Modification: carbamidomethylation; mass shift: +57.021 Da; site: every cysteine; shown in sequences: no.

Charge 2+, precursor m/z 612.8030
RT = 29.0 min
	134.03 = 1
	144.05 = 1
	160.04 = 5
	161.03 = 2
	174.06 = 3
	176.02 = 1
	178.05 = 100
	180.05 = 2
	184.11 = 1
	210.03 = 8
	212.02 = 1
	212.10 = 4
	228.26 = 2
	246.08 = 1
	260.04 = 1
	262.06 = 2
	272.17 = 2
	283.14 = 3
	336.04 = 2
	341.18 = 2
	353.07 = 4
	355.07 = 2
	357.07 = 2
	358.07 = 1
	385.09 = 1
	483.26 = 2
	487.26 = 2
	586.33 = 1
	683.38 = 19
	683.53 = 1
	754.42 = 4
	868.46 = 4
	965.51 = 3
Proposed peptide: GDSPNAPVSQPR
How sure: secure, 99%
Calculated monoisotopic mass: 1223.5895 Da; Intensity explained: 19%; Observed mass: 1223.591 Da; Stretches of unproven order: G1-S3, S9-Q10, P11-R12
Fragment matches:
	134.03 = 1 <?>
	144.05 = 1 <?>
	160.04 = 5 <?>
	161.03 = 2 <?>
	174.06 = 3 <?>
	176.02 = 1 <?>
	178.05 = 100 <?>
	180.05 = 2 <?>
	184.11 = 1 <?>
	210.03 = 8 <?>
	212.02 = 1 <?>
	212.10 = 4 <?>
	228.26 = 2 <?>
	246.08 = 1 <?>
	260.04 = 1 <?>
	262.06 = 2 <?>
	272.17 = 2 <y2>
	283.14 = 3 <?>
	336.04 = 2 <?>
	341.18 = 2 <?>
	353.07 = 4 <?>
	355.07 = 2 <?>
	357.07 = 2 <?>
	358.07 = 1 <?>
	385.09 = 1 <?>
	483.26 = 2 <y9++>
	487.26 = 2 <y4>
	586.33 = 1 <y5>
	683.38 = 19 <y6>
	683.53 = 1 <?>
	754.42 = 4 <y7>
	868.46 = 4 <y8>
	965.51 = 3 <y9>

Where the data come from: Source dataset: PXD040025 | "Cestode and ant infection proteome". Source organism: Temnothorax nylanderi. Protein digestion was performed with trypsin. Acquisition: HCD on Q Exactive HF.